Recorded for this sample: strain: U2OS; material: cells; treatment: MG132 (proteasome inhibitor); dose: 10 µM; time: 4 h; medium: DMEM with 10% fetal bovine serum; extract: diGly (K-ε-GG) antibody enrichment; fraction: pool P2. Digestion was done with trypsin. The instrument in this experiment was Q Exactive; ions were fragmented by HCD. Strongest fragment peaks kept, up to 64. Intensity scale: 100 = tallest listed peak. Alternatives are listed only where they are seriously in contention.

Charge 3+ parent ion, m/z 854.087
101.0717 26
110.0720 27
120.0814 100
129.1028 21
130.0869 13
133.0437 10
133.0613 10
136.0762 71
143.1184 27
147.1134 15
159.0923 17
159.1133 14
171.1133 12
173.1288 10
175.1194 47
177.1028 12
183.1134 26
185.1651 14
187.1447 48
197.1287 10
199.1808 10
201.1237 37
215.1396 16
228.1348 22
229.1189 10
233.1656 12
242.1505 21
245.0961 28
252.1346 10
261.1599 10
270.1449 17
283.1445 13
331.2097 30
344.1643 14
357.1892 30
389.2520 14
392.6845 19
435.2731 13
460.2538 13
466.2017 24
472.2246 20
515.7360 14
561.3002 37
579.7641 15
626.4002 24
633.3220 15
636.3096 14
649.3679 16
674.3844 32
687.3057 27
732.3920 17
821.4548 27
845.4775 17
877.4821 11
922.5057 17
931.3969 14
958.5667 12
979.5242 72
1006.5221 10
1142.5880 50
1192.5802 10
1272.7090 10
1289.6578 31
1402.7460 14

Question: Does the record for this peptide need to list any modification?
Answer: Yes. Mods: a diglycine remnant of ubiquitin on K2 and oxidation on M7.

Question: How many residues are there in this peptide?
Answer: 21 residues long.

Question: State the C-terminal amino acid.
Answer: R = arginine.

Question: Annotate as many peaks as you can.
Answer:
175.1194	y1
331.2097	y3
460.2538	y4
561.3002	y5
674.3844	y6
821.4548	y7
922.5057	y8
979.5242	y9
1142.5880	y10
1289.6578	y11
1402.7460	y12
357.1892	b2
687.3057	b5
392.6845	b6^2
931.3969	b7
466.2017	b7^2
515.7360	b8^2
579.7641	b9^2
636.3096	b10^2
187.1447	LT-CO internal
197.1287	LT-H2O internal
215.1396	LT internal
228.1348	VQ internal
233.1656	LF-CO internal
242.1505	QL internal
245.0961	PM(+15.99) internal
261.1599	LF internal
344.1643	PM(+15.99)V internal
472.2246	PM(+15.99)VQ internal
101.0717	imm(Q)
120.0814	imm(F)
136.0762	imm(Y)

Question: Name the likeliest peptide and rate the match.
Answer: NK(+114.04)SENPM(+15.99)VQLFYGTFLTEGVR (99%)

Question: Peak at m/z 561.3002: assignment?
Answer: The ion y5 accounts for m/z 561.3002: the last 5 residues (TEGVR), charge 1+.

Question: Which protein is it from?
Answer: Ubiquitin carboxyl-terminal hydrolase 28 (USP28, Q96RU2), residues 282 to 302.

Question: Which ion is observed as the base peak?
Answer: Peak m/z 120.0814 -> imm(F): the immonium ion of phenylalanine.

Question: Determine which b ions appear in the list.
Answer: b2, b5, b6, b7, b8, b9 and b10.